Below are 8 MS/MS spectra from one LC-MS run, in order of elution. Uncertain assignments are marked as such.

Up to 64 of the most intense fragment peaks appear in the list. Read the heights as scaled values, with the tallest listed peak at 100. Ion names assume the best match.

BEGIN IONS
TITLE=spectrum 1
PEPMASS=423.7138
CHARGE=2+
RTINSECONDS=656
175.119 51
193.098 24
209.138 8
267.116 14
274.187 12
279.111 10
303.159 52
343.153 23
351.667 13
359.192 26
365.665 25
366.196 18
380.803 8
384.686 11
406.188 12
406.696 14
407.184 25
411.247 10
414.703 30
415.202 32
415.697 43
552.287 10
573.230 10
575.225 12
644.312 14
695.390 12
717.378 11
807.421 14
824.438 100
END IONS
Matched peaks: none made
Interpretation: unassigned

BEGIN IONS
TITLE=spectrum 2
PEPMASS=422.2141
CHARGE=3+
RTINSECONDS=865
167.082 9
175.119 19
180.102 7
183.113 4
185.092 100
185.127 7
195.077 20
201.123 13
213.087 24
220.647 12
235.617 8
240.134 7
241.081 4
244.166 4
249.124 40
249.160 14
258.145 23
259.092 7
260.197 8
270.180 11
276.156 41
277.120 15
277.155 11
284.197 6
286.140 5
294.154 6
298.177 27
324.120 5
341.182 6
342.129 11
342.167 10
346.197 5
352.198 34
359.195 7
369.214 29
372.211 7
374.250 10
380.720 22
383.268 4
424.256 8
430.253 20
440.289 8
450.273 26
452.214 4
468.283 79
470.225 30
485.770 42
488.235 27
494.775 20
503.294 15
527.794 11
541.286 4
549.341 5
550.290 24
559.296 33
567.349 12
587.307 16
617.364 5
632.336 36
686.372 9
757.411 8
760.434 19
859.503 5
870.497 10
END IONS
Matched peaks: none made
Interpretation: unidentified
Several fragments fit a peptide of similar m/z: FEEVKEEAKR/3 at m/z 422.22, with y1 at 175.119, b2 at 277.120, y3 at 374.250, y4 at 503.294, y5 at 632.336, y6 at 760.434, y7 at 859.503

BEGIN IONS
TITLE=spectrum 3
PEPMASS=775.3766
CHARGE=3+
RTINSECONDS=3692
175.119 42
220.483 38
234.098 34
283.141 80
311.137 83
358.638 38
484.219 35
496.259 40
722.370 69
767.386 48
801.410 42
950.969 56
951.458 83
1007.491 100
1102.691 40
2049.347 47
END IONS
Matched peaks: y1 +R at 175.119, y4 +PSH at 496.259, y7 +AEA at 767.386, y16(2+) at 950.969, y17(2+) +L at 1007.491, b2 +YF at 311.137, a2 at 283.141
Interpretation: YFLYTEKEEPKEAEAPSHR - 0.90
PTMs: none; Precursor error: -1.8 ppm; Species: Aquifex aeolicus

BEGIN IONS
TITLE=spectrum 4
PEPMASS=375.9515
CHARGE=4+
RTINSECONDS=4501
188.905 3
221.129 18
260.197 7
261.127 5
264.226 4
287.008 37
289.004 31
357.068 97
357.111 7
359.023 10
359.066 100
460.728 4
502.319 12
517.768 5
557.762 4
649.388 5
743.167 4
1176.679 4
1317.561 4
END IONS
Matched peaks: none made
Interpretation: unassigned

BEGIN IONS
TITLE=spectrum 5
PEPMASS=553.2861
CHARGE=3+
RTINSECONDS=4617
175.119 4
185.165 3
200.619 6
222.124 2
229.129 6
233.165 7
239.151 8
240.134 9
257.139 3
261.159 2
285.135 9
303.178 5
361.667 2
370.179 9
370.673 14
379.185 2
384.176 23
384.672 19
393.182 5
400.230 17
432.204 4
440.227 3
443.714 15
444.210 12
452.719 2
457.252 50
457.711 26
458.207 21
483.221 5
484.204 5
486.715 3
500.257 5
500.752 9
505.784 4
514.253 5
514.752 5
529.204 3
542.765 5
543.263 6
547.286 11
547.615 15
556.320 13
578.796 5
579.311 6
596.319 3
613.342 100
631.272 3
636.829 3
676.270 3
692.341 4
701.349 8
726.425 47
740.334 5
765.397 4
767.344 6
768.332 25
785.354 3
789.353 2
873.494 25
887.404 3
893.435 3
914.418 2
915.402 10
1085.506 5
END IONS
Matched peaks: y1 +R at 175.119, y3 +AG at 303.178, y4 +P at 400.230, y4(2+) at 200.619, y5 +G at 457.252, y5(2+) at 229.129, y6 +V at 556.320, y7 +G at 613.342, y8 +I at 726.425, y9 +F at 873.494, y10(2+) +H at 505.784, y11(2+) +F at 579.311, y12(2+) +D at 636.829, y13(2+) +E at 701.349, y14(2+) +K at 765.397, b6 at 785.354, b6(2+) at 393.182, y5-NH3 at 440.227, y7-NH3 at 596.319, y13-H2O(2+) at 692.341, b2-H2O at 239.151, b2-NH3 at 240.134, b4-H2O at 483.221, b4-NH3 at 484.204, b5-NH3 at 631.272, b6-H2O at 767.344, b6-NH3 at 768.332, b6-H2O(2+) at 384.176, b6-NH3(2+) at 384.672, b7-H2O at 914.418, b7-NH3 at 915.402, b7-H2O(2+) at 457.711, b7-NH3(2+) at 458.207, b8-H2O(2+) at 514.253, b9-NH3 at 1085.506, b9-H2O(2+) at 542.765, p-H2O(3+) at 547.286, p-NH3(3+) at 547.615, internal-FI-CO at 233.165, internal-FH-CO at 257.139, internal-FI at 261.159, internal-FH at 285.135, internal-FHF at 432.204, internal-EDFH at 529.204, b8-H2O(2+) iso1 at 514.752, b9-H2O(2+) iso1 at 543.263
Interpretation: QKEDFHFIGVGPAGR - 0.99
PTMs: none; Precursor error: -0.5 ppm; Species: Aquifex aeolicus

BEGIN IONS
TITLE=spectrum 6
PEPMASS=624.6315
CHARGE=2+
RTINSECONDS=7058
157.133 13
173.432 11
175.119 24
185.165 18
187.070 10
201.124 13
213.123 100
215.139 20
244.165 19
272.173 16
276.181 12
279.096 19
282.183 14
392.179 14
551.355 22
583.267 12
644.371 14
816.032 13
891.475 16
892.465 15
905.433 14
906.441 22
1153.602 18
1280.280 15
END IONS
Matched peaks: none made
Interpretation: no confident match

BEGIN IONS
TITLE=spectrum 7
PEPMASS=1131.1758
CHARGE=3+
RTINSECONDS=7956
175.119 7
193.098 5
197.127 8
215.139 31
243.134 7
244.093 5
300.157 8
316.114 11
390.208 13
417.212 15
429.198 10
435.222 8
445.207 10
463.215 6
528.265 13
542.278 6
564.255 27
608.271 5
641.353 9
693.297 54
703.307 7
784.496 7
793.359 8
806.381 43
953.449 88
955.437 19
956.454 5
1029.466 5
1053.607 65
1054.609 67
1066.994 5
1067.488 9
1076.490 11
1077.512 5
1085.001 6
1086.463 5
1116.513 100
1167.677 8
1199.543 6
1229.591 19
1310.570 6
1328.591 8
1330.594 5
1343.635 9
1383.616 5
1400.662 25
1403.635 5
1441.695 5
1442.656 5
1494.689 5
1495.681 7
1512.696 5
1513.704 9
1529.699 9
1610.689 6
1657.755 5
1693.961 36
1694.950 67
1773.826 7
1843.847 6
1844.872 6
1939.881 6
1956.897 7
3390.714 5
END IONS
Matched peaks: none made
Interpretation: none found

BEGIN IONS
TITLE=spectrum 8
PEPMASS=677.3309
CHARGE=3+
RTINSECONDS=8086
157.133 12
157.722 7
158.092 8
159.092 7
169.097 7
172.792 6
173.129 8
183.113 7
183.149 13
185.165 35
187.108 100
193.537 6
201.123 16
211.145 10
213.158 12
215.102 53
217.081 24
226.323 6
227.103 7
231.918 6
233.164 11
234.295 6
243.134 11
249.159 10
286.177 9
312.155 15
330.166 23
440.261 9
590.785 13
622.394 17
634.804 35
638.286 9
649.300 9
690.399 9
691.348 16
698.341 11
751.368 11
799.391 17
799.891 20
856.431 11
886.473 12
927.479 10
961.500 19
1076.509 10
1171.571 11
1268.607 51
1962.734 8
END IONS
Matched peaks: none made
Interpretation: unassigned

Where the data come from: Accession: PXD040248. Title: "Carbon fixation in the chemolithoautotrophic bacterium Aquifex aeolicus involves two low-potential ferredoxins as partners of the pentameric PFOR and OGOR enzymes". The biological material was derived from Aquifex aeolicus. Conditions of this sample: strain: VF5; material: cells; medium: SME mineral medium with H2/CO2 and thiosulfate; time: late exponential phase; extract: soluble fraction. For digestion, trypsin was used. Fragmentation: HCD; instrument: Q Exactive.